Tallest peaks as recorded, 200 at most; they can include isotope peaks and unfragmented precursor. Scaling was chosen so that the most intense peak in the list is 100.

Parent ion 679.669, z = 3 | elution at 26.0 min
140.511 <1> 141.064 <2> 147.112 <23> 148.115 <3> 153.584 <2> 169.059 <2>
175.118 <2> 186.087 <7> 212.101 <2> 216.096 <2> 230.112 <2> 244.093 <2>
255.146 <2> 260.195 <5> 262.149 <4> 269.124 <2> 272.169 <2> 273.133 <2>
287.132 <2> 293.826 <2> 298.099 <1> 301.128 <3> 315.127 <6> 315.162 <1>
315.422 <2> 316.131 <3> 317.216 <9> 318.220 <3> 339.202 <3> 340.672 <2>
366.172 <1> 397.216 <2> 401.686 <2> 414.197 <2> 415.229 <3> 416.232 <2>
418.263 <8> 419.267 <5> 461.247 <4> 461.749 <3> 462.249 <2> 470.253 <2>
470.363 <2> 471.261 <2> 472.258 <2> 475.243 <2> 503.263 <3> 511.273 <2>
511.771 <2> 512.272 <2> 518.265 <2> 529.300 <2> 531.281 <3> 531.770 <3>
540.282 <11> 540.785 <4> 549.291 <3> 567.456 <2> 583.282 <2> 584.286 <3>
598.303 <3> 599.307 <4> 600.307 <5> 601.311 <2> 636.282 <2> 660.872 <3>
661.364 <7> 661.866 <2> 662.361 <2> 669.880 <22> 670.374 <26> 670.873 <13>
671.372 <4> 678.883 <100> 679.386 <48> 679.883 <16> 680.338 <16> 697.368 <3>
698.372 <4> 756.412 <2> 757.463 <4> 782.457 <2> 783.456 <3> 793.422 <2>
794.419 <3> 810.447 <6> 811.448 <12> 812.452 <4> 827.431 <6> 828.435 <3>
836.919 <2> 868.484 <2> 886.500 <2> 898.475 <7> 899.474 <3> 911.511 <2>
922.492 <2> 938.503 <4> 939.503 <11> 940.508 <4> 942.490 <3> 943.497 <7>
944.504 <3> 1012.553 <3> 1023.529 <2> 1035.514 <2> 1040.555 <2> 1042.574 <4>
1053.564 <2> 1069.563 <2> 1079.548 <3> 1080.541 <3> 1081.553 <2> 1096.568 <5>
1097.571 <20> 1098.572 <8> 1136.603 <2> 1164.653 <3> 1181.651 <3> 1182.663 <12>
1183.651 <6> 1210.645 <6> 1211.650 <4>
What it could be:
* LDHHQGNVTHAANEAGLPR (high, 90%)
Modifications: none; Calculated monoisotopic mass: 2035.9936 Da; Share of listed intensity explained: 5%; Bond coverage: 9 of 18; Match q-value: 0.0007; Protein match: Sigma54 dependent transcriptional regulator (NITMOv2_4539, A0A0K2GIZ2); Residues: 437-455; Precursor neutral mass: 2035.985 Da; Residues the ladder does not order: L1-H3, H4-N7, N13-L17
Matched peaks: [(175.118, "y1"), (272.169, "y2"), (756.412, "y7"), (827.431, "y8"), (898.475, "y9"), (1035.514, "y10"), (518.265, "y10^2"), (1136.603, "y11"), (366.172, "b3"), (401.686, "b7^2"), (255.146, "y2-17"), (828.435, "y8+i"), (899.474, "y9+i")]
Another precursor seems to contribute: QSVREPLQTGIK (2+), giving y1 147.112, b2 216.096, y2 260.195, b3 315.162, y3 317.216, y4 418.263, b4 471.261, b5 600.307, b7 810.447, b8 938.503, b10 1096.568

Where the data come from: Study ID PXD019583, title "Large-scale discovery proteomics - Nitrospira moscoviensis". The sample was prepared from Nitrospira moscoviensis. Sample conditions: run type: fraction series; strain: M-1; genome: NZ_CP011801.1; material: cells; medium: NOB mineral salts medium with nitrite; setting: membrane bioreactor, steady state; extract: soluble protein fraction, high pH reversed-phase fractionated; fraction: high pH fraction 3. The protease here was trypsin. Analysis was carried out on Q Exactive.